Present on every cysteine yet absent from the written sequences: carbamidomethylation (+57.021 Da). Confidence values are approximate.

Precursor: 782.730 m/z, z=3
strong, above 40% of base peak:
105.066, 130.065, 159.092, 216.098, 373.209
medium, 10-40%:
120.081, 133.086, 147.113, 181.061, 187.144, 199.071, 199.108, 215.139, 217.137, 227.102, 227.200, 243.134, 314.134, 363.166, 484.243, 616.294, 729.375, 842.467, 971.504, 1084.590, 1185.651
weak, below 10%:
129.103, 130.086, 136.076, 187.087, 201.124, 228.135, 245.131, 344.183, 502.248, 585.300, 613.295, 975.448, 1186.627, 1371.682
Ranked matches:
* SQFPESWLWTIEILNEPEK (confident, 99%)
Chemical formula: C110H160N24O33; Monoisotopic mass: 2345.1580 Da; Bond coverage: 12 of 18; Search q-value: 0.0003; Measured neutral mass: 2345.168 Da; Order not shown by the fragments: S1-Q2, P4-L8, P17-E18
Fragment annotation: 120.08 [immonium F], 129.10 [y1-H2O+], 130.09 [y1-NH3+], 147.11 [y1+], 159.09 [immonium W], 187.14 [internal TI-CO], 199.07 [b2-NH3+], 199.11 [internal PE-CO], 215.14 [internal TI], 216.10 [b2+], 227.10 [internal PE], 228.14 [internal LN], 243.13 [internal IE], 314.13 [internal PES], 344.18 [internal TIE], 363.17 [b3+], 373.21 [y3+], 484.24 [y4-H2O+], 502.25 [y4+], 613.30 [internal PESWL], 616.29 [y5+], 729.38 [y6+], 842.47 [y7+], 971.50 [y8+], 975.45 [b8+], 1084.59 [y9+], 1185.65 [y10+]

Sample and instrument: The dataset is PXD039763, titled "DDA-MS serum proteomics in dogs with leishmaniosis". This one is from Canis lupus familiaris. The sample: material: serum; extract: SCX elution 100 mM NH4HCO3. Protease used: trypsin. For these measurements the instrument was Q Exactive.